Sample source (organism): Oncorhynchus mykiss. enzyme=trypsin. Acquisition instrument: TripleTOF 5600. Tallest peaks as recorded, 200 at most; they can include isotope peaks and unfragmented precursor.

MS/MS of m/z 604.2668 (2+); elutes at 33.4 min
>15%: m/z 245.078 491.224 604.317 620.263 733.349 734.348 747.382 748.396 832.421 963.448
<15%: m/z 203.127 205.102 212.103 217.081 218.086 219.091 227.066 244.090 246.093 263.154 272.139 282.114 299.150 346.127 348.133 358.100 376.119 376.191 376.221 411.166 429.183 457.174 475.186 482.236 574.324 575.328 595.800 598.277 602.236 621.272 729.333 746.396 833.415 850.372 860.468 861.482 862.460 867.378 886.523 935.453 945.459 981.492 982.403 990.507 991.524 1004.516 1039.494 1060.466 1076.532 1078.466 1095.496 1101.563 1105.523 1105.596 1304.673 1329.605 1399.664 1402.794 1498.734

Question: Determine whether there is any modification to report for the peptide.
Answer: No, none.

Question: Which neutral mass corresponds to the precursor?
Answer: A neutral mass of 1206.519 Da follows from (m/z − 1.00728) × 2.

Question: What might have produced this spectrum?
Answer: EDMVLEDSNR
Certainty: secure

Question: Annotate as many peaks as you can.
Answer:
376.191	y3+
491.224	y4+
620.263	y5+
733.349	y6+
832.421	y7+
963.448	y8+
482.236	y8++
1078.466	y9+
245.078	b2+
376.119	b3+
475.186	b4+
272.139	y2-NH3+
945.459	y8-H2O+
1060.466	y9-H2O+
227.066	b2-H2O+
358.100	b3-H2O+
457.174	b4-H2O+
217.081	a2+
621.272	y5+ isotope
734.348	y6+ isotope

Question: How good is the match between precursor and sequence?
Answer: Using the theoretical m/z of 604.2666, one obtains an error of +0.3 ppm.